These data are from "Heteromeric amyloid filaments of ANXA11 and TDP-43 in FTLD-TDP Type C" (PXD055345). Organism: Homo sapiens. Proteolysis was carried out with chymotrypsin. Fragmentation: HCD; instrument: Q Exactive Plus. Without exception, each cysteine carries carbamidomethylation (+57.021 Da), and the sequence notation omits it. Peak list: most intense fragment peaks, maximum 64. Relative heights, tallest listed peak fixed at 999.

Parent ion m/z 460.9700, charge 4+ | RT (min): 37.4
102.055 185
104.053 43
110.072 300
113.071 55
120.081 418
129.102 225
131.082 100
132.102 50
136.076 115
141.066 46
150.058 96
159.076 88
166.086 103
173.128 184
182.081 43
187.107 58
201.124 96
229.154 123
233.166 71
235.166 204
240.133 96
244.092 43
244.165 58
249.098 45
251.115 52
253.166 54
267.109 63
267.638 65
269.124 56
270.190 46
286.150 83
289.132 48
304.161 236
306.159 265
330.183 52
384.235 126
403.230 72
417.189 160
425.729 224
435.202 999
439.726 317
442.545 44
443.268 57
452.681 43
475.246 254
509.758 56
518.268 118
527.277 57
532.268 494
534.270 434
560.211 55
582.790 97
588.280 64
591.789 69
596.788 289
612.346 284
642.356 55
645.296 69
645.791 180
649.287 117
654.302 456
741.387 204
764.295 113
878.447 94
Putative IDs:
#1 LRNIDEHANEDVERM - 0.99
Modified residues: none
Chemical formula: C74H121N25O28S
Calculated mass: 1839.8534 Da
Share of listed intensity explained: 61%
Cleavages seen: 12 of 14
Protein match: Ras-related protein Rab-10 (RAB10, P61026)
Protein positions: 104-118
Organism: Homo sapiens
Cleavage: one end was not made by the enzyme
Order taken from the database: L1-R2, I4-D5
Interpreted peaks:
102.055 185 imm. E
104.053 43 imm. M
110.072 300 imm. H
113.071 55 ?
120.081 418 ?
129.102 225 ?
131.082 100 ?
132.102 50 ?
136.076 115 ?
141.066 46 ?
150.058 96 y1
159.076 88 ?
166.086 103 ?
173.128 184 ?
182.081 43 ?
187.107 58 ?
201.124 96 ?
229.154 123 ?
233.166 71 ?
235.166 204 ?
240.133 96 ?
244.092 43 internal NE
244.165 58 ?
249.098 45 internal EH-H2O
251.115 52 ?
253.166 54 b2-NH3
267.109 63 internal EH
267.638 65 y4 2+
269.124 56 ?
270.190 46 b2
286.150 83 internal ER
289.132 48 y2-NH3
304.161 236 ?
306.159 265 y2
330.183 52 ?
384.235 126 b3
403.230 72 ?
417.189 160 y3-H2O
425.729 224 ?
435.202 999 y3
439.726 317 b7 2+
442.545 44 ?
443.268 57 ?
452.681 43 ?
475.246 254 b8 2+
509.758 56 ?
518.268 118 ?
527.277 57 ?
532.268 494 b9 2+
534.270 434 y4
560.211 55 ?
582.790 97 ?
588.280 64 b10-NH3 2+
591.789 69 ?
596.788 289 b10 2+
612.346 284 b5
642.356 55 ?
645.296 69 b11-H2O 2+
645.791 180 b11-NH3 2+
649.287 117 ?
654.302 456 b11 2+
741.387 204 b6
764.295 113 ?
878.447 94 b7